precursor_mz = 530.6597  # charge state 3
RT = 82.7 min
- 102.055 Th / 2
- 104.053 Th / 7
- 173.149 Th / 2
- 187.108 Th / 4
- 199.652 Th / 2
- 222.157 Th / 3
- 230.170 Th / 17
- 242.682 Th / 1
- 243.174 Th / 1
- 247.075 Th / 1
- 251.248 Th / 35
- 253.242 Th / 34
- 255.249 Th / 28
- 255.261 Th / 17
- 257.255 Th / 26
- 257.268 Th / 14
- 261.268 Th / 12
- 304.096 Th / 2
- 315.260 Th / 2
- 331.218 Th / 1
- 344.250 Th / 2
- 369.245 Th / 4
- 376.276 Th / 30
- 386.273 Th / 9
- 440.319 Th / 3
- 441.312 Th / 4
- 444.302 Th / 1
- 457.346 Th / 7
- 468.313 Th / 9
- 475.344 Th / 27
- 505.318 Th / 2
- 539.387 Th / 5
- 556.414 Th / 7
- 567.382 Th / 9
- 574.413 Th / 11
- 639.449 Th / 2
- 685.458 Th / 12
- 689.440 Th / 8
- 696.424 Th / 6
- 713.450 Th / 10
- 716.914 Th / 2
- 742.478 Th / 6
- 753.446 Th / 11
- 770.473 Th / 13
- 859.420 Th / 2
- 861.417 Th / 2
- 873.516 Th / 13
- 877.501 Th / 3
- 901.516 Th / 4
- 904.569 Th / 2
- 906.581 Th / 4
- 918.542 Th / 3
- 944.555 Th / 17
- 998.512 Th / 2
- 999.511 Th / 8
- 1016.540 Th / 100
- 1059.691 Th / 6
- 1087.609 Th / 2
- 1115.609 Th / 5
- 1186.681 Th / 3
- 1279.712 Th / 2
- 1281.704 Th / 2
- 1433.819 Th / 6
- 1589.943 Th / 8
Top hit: [TMT6plex]-RVVEGMDVVK[TMT6plex], strong, 90%
PTMs: a TMT 6/10/11-plex tag on the N-terminus and a TMT 6/10/11-plex tag on K10
Formula: C64[13C]8H126N16[15N]2O19S
Precursor error: +12.3 ppm
Intensity explained: 58%
Bond coverage: 8 of 9
Order not fixed by the main ion series: V3-E4
Labelled peaks:
| m/z | ion |
|---|---|
| 376.276 | y1+ |
| 475.344 | y2+ |
| 574.413 | y3+ |
| 689.440 | y4+ |
| 877.501 | y6+ |
| 386.273 | b1+ |
| 243.174 | b2++ |
| 713.450 | b4+ |
| 770.473 | b5+ |
| 901.516 | b6+ |
| 1016.540 | b7+ |
| 1115.609 | b8+ |
| 1087.609 | y8-H2O+ |
| 1186.681 | y9-H2O+ |
| 468.313 | b2-NH3+ |
| 567.382 | b3-NH3+ |
| 696.424 | b4-NH3+ |
| 753.446 | b5-NH3+ |
| 999.511 | b7-NH3+ |
| 457.346 | a2+ |
| 556.414 | a3+ |
| 685.458 | a4+ |
| 742.478 | a5+ |
| 873.516 | a6+ |
| 1589.943 | parent+ |
| 247.075 | int(MD) |
| 304.096 | int(GMD) |
| 102.055 | imm E |
| 104.053 | imm M |
| 230.170 | intact tag |

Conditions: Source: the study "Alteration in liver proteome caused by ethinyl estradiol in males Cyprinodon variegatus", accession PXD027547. The origin of the sample is Cyprinodon variegatus. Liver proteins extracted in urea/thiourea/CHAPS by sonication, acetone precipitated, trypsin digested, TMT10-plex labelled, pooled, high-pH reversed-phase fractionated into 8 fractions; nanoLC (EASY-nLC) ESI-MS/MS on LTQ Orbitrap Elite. Experimental condition: run type: fraction series; material: liver; sex: male; TMT mix: 5 ethinyl estradiol 100 ng/L pools and 5 solvent control (DMSO) pools; time: 7 days exposure. Protease: trypsin. Spectra from LTQ Orbitrap Elite.